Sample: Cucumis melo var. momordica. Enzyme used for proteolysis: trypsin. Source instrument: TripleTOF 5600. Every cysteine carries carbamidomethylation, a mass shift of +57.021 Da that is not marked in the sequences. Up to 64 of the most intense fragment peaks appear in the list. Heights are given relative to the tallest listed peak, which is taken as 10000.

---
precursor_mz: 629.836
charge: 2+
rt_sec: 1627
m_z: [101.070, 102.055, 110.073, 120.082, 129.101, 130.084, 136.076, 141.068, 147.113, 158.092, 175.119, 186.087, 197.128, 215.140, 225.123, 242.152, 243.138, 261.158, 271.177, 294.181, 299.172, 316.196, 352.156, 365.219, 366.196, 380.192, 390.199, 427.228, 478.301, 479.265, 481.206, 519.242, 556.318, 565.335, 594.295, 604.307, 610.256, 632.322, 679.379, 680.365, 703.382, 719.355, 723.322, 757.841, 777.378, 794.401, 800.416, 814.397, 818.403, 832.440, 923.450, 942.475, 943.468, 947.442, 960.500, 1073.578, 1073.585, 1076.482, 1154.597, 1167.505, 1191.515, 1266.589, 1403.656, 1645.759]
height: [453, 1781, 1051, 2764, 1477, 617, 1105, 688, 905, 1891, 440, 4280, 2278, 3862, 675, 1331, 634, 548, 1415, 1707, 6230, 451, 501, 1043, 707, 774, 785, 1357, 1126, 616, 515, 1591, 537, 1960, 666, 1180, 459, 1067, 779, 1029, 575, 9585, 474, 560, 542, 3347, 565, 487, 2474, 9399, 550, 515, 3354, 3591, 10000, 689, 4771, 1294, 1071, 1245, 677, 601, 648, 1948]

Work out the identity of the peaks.
y1 147.113; y3 261.158; y4 390.199; y5 519.242; y6 632.322; y7 719.355; y8 832.440; y9 960.500; y10 1073.585; b2 186.087; b3 299.172; b4 427.228; y1-H2O 129.101; y1-NH3 130.084; y9-NH3 943.468; a2 158.092; a3 271.177; int. LQ 242.152; immonium Q 101.070; immonium E 102.055

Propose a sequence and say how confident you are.
NALQISIEEGGK (prob. 0.99)

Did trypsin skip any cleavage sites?
No.

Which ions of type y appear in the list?
y1, y3, y4, y5, y6, y7, y8, y9 and y10.

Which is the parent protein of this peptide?
21.7 kDa class VI heat shock protein (E5676_scaffold68G00120, A0A5D3C0M7), residues 108 to 119.

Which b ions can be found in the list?
b2, b3 and b4.